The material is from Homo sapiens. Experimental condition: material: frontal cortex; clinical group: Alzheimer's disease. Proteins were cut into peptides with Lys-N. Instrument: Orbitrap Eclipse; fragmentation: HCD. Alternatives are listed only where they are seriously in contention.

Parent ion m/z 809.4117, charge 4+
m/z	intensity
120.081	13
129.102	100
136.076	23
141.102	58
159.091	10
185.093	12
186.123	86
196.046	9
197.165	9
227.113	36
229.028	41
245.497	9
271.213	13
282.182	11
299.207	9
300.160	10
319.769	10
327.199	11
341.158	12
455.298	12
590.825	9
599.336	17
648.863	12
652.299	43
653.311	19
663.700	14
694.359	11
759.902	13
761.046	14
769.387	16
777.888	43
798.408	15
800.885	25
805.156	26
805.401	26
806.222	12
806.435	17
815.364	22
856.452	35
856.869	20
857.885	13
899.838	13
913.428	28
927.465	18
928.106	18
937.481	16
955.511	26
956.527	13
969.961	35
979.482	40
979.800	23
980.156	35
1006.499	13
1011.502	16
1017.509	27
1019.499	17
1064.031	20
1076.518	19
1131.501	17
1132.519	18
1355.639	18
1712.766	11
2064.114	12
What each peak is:
mz,ion
227.113,y2
341.158,y3
652.299,y6
815.364,y7
1131.501,y10
1712.766,y15
856.869,y15++
913.428,y16++
969.961,y17++
1019.499,y18++
1076.518,y19++
927.465,y25+++
979.482,y27+++
186.123,b1
299.207,b2
455.298,b4
856.452,b8
955.511,b9
599.336,b11++
648.863,b12++
282.182,b2-NH3
141.102,b2-H2O++
590.825,b11-NH3++
271.213,a2
805.156,parent-NH3++++
136.076,imm. Y
159.091,imm. W
805.401,parent-NH3++++ 13C
Likeliest peptide: (cam)-KLGVTANDVKNVIIWGNHSSTQYPDVNHA
P(correct): 0.60
Also possible: K(cam)LGVTANDVKNVIIWGNHSSTQYPDVNHA - 0.25
Same sequence; the site is what is uncertain.